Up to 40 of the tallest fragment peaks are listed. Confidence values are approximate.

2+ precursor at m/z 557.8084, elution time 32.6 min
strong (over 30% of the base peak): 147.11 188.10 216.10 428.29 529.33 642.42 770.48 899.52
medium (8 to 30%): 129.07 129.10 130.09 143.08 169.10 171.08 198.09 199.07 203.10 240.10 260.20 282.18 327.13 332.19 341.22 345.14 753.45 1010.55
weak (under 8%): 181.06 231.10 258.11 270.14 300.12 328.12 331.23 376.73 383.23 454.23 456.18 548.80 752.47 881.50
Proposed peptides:
#1 NTQ(deam)QLTPAIK (high, 99%)
Monoisotopic mass: 1113.6030 Da
Precursor error: -0.7 ppm
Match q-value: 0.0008
Residues whose order the peaks leave open: N1-T2
Fragment matches:
y1-H2O	129.10
y1-NH3	130.09
y1	147.11
int. PA	169.10
a2	188.10
b2-H2O	198.09
b2-NH3	199.07
int. TQ(deam)-CO	203.10
b2	216.10
int. TQ(deam)	231.10
int. Q(deam)Q	258.11
y2	260.20
int. TPA	270.14
int. PAI	282.18
b3-H2O	327.13
b3-NH3	328.12
y3	331.23
b3	345.14
y7-H2O++	376.73
int. LTPA	383.23
y4	428.29
b4-NH3	456.18
y5	529.33
parent-H2O++	548.80
y6	642.42
y7-H2O	752.47
y7-NH3	753.45
y7	770.48
y8-H2O	881.50
y8	899.52

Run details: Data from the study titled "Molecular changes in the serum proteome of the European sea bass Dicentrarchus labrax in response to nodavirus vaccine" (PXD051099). Organism(s): Dicentrarchus labrax. Sample conditions: material: blood serum. enzyme=trypsin. MS used: Orbitrap Exploris 480.